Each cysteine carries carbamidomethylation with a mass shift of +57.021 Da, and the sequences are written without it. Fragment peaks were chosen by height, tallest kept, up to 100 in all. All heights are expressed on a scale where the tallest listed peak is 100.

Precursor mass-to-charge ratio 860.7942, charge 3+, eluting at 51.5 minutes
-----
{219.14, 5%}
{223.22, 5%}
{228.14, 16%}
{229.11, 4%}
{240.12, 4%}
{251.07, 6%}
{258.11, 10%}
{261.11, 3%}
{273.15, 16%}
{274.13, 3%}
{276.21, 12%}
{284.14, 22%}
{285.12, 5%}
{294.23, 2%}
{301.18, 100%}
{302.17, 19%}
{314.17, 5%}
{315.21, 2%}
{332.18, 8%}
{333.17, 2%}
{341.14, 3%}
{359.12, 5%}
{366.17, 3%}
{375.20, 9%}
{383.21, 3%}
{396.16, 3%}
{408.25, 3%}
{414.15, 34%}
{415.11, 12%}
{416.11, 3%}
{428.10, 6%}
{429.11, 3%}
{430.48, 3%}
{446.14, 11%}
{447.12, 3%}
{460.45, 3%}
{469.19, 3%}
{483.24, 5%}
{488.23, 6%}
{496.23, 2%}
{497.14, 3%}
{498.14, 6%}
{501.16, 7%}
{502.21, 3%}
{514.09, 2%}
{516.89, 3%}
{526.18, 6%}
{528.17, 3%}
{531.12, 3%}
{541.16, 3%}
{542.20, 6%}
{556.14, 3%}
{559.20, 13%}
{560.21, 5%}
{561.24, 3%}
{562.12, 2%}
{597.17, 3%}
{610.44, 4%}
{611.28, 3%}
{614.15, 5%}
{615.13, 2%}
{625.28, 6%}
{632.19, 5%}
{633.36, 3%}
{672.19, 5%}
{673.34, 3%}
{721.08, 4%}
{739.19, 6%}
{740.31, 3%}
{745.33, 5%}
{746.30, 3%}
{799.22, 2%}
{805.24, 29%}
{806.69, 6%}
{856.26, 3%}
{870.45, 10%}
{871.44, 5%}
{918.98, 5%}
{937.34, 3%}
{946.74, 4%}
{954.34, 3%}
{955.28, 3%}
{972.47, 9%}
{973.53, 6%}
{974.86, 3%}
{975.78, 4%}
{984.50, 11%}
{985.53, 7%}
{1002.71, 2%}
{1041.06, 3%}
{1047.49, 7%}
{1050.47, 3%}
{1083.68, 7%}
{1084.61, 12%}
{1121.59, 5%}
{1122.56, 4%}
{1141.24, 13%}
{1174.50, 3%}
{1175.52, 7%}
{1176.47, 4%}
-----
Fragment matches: 258.11 (y2-H2O) | 273.15 (a2) | 276.21 (y2) | 301.18 (b2) | 375.20 (y3) | 396.16 (b3-H2O) | 414.15 (b3) | 415.11 (b3 13C) | 483.24 (b4-H2O) | 488.23 (y4) | 501.16 (b4) | 559.20 (y5) | 560.21 (y5 13C) | 632.19 (b5) | 633.36 (b5 13C) | 745.33 (b6) | 746.30 (b6 13C) | 805.24 (y15++) | 870.45 (y8) | 871.44 (y8 13C) | 972.47 (b8) | 973.53 (b8 13C) | 984.50 (y9) | 985.53 (y9 13C) | 1083.68 (y10)
Peptide: YHISMINIPAYGHVNPTLALVEK - 0.99
PTMs: none
Precursor error: +1.5 ppm
Intensity explained: 48%
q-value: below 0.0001
Protein: NDP-glycosyltransferase YjiC (yjiC, O34539)
Position in protein: 4-26
Observed mass: 2579.361 Da
Stretches of unproven order: Y1-H2, N7-I8, P9-H13, P16-L18, E22-K23

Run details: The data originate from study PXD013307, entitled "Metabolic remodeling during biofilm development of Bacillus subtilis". The biological material was derived from Bacillus subtilis subsp. subtilis NCIB 3610 = ATCC 6051 = DSM 10. The digesting enzyme was trypsin. Spectra were acquired by HCD fragmentation. Expect fragment mass errors of up to 0.5 m/z.